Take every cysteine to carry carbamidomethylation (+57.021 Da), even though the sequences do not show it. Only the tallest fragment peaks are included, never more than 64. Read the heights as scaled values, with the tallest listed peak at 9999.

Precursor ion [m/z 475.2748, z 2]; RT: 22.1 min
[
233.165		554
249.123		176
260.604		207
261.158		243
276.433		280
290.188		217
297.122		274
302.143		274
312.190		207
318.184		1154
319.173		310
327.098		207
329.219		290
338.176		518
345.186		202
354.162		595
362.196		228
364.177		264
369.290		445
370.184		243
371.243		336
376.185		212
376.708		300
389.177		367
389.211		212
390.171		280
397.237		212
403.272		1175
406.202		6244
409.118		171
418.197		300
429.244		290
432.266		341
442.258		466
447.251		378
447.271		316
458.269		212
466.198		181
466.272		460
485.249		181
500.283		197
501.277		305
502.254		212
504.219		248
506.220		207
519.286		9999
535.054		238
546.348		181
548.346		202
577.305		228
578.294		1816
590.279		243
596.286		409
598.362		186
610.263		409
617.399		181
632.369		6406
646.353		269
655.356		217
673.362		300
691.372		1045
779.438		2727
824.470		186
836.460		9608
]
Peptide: not identified

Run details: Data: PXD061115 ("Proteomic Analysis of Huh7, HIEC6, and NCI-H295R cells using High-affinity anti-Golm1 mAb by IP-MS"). Source species: Homo sapiens. Recorded for this sample: strain: HIEC-6; treatment: control IgG pull-down; extract: immunoprecipitation. Proteolysis: trypsin. Which instrument? Bruker Daltonics timsTOF series.